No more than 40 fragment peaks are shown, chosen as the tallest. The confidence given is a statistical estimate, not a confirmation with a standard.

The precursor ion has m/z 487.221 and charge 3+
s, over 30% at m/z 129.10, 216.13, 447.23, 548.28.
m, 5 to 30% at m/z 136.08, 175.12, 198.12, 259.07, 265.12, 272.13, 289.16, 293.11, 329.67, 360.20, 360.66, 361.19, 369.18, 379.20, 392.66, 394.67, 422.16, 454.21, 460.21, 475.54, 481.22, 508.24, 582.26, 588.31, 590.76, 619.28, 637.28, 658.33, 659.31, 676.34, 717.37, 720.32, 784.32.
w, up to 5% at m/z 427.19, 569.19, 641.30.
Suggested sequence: SKYEEM(ox)QTSANR
Probability correct: 99%
Competing matches: nothing close
Modified residues: oxidation on M6; Monoisotopic mass: 1458.6409 Da; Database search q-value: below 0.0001
Annotated peaks: 136.08: imm. Y, 175.12: y1, 198.12: b2-H2O, 216.13: b2, 265.12: int YE-CO, 272.13: y2-NH3, 289.16: y2, 293.11: int YE, 329.67: y6-H2O^2+, 360.20: y3, 379.20: b3, 392.66: b6^2+, 422.16: int YEE, 447.23: y4, 481.22: precursor-H2O^3+, 508.24: b4, 548.28: y5, 569.19: int YEEM(ox), 637.28: b5, 658.33: y6-H2O, 659.31: y6-NH3, 676.34: y6, 720.32: b6-CH4SO, 784.32: b6

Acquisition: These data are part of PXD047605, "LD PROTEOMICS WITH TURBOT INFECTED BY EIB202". The sample was prepared from Scophthalmus maximus. Sample details: material: liver lipid droplets; time: 48 hours post-injection; treatment: PBS injection (control). Protease used: trypsin. Fragment spectra were generated by HCD and measured on Q Exactive HF.